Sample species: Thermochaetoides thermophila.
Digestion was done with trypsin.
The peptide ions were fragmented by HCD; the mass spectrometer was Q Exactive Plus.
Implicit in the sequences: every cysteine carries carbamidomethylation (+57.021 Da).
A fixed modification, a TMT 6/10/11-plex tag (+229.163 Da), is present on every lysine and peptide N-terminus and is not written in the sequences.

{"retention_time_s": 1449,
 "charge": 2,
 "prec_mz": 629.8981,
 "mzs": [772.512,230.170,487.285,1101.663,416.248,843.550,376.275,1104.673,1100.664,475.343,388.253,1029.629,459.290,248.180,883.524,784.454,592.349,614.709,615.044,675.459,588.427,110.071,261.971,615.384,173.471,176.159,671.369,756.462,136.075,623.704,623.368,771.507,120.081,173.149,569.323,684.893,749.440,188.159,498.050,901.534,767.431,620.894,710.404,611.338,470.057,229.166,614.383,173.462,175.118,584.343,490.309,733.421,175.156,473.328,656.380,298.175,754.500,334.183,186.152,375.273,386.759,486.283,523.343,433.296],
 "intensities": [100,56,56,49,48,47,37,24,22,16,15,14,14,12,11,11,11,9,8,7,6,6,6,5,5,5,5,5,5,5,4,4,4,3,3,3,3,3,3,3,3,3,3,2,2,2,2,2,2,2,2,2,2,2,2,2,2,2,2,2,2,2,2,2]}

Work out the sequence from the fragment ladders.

The neutral mass calculated from the precursor m/z 629.8981 and charge 2+ is 1257.782 Da.

The y-ion series, read from the C-terminus, with a start of 19.018 (water plus a proton):
y1 376.275: +357.257 = K(+229.16)
y2 475.343: +99.068 = V
y3 588.427: +113.084 = L/I
y4 675.459: +87.032 = S
y5 772.512: +97.053 = P
y6 843.550: +71.038 = A
Last y -> MH+ (whole peptide): 415.24 = W with the terminal +229.16

b series read N-terminus first; origin at a proton (1.007):
b1 416.248: +415.241 = W with the terminal +229.16
b2 487.285: +71.037 = A
b3 584.343: +97.058 = P
b4 671.369: +87.026 = S
b5 784.454: +113.085 = L/I
b6 883.524: +99.070 = V
Gap between the last b ion and the whole peptide (MH+, less water): 357.25 = K(+229.16)

The spectrum is assigned to WAPSIVK, calculated mass 1257.785 Da. The masses do not tell L from I, so that choice is not read from the ladders.

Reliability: 99%
Assignments: 230.170: cleaved tag; 298.175: internal PSI; 376.275: y(1); 386.759: y(5)^2; 388.253: a(1); 416.248: b(1); 459.290: a(2); 475.343: y(2); 487.285: b(2); 584.343: b(3); 588.427: y(3); 620.894: precursor-H2O^2; 671.369: b(4); 675.459: y(4); 754.500: y(5)-H2O; 756.462: a(5); 772.512: y(5); 784.454: b(5); 843.550: y(6); 883.524: b(6)